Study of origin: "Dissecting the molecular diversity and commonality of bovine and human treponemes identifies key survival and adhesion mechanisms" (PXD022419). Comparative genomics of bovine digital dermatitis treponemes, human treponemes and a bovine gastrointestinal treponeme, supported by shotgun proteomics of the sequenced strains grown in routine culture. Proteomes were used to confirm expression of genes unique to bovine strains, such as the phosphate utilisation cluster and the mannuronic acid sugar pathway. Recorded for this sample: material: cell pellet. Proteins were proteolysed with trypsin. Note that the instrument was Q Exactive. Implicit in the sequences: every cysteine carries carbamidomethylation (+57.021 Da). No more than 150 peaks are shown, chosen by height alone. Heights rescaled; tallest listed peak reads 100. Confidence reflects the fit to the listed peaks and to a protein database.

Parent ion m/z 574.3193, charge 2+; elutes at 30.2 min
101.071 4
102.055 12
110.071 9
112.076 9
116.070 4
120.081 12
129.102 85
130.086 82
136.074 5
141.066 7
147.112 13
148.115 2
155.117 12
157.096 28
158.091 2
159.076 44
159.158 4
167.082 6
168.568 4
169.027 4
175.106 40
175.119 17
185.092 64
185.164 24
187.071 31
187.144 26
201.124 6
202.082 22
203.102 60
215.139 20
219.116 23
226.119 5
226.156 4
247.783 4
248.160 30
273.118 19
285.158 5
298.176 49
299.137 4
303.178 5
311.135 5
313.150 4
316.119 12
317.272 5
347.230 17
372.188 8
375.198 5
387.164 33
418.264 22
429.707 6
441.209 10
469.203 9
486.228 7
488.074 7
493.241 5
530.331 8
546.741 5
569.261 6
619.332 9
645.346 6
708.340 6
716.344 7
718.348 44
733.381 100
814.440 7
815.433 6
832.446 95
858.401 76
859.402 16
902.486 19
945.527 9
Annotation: y1 (147.112) | y2 (248.160) | y3 (347.230) | y4 (418.264) | y6 (619.332) | y7 (733.381) | y8 (832.446) | y9 (945.527) | b2 (203.102) | y1-18 (129.102) | y1-17 (130.086) | y7-17 (716.344) | y8-18 (814.440) | y8-17 (815.433) | b2-18 (185.092) | b3-18 (298.176) | a2 (175.106) | int(TI-28) (187.144) | int(VT) (201.124) | int(NS) (202.082) | int(TI) (215.139) | int(SNA) (273.118) | int(SNAV) (372.188) | int(NSNA) (387.164) | y1 iso1 (148.115)
Plausible peptides:
* TTIVNSNAVTK: 99%
PTMs: none; Elemental formula: C48H86N14O18; Precursor error: -0.4 ppm; Intensity explained: 60%; Bond coverage: 8 of 10; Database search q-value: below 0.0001